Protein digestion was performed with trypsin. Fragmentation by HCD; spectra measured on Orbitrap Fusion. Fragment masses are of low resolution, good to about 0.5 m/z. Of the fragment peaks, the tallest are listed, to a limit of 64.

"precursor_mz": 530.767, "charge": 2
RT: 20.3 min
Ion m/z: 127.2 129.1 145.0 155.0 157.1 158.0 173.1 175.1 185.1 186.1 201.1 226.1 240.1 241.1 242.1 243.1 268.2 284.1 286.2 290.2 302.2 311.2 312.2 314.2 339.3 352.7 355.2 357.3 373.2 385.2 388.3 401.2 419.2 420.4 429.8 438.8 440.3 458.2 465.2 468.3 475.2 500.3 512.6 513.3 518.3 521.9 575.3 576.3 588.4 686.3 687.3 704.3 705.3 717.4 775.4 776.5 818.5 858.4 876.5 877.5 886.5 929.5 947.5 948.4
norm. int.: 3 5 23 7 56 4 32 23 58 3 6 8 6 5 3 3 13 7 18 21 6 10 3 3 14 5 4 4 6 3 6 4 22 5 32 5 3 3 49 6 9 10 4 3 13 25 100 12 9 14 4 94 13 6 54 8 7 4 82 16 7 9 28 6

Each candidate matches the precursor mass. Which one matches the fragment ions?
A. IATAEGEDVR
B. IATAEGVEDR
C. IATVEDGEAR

Candidate B, IATAEGVEDR.

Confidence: firm, 99%
Ions assigned:
575.3 y5
704.3 y6
876.5 y8
185.1 b2
157.1 a2
775.4 y7
465.2 y9-H2O++
429.8 y8-H2O++
947.5 y9
521.9 precursor-H2O++
175.1 y1
419.2 y3
290.2 y2
286.2 b3
877.5 y8 M+1
339.3 b4-H2O
686.3 y6-H2O
268.2 b3-H2O
518.3 y4
705.3 y6 M+1
576.3 y5 M+1
500.3 y4-H2O
929.5 y9-H2O
776.5 y7 M+1
886.5 b9
948.4 y9 M+1
388.3 y7++
468.3 b5-H2O
438.8 y8++
352.7 y6++
401.2 y3-H2O
357.3 b4